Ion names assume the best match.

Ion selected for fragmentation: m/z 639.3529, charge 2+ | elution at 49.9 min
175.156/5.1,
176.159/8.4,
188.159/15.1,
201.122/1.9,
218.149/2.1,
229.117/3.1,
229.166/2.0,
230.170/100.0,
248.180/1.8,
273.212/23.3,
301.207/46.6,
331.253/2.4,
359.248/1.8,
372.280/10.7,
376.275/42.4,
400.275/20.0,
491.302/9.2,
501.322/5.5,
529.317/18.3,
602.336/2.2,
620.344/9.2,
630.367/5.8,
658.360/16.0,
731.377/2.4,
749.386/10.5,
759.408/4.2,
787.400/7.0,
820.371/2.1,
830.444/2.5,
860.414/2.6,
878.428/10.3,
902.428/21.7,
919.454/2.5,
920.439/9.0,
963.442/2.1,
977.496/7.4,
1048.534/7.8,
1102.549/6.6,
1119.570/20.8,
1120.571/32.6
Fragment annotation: VE-CO internal 201.122, VE internal 229.117, intact tag 230.170, a1+ 273.212, b1+ 301.207, y1-NH3+ 359.248, a2+ 372.280, y1+ 376.275, b2+ 400.275, y2+ 491.302, a3+ 501.322, b3+ 529.317, y3-H2O+ 602.336, y3+ 620.344, a4+ 630.367, b4+ 658.360, y4-H2O+ 731.377, y4+ 749.386, a5+ 759.408, b5+ 787.400, y5-H2O+ 860.414, y5+ 878.428, b6+ 902.428, y6+ 977.496
Match: [TMT6plex]-AVEEEDK[TMT6plex]
Probability correct: 0.99
Close rivals: nothing close
Mods: a TMT 6/10/11-plex tag on the N-terminus and a TMT 6/10/11-plex tag on K7; Monoisotopic mass: 1276.6916 Da; Cleavages seen: 6 of 6; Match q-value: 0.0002; Protein match: 26S proteasome non-ATPase regulatory subunit 14 (PSMD14, O00487); Species: Homo sapiens; Neutral mass: 1276.691 Da; Order not shown by the fragments: none

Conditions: The sample under study is from Homo sapiens. Conditions of this sample: strain: KKU-213; material: biliary tract cancer cells; extract: whole proteome. The digest was prepared with trypsin. Instrument = Q Exactive.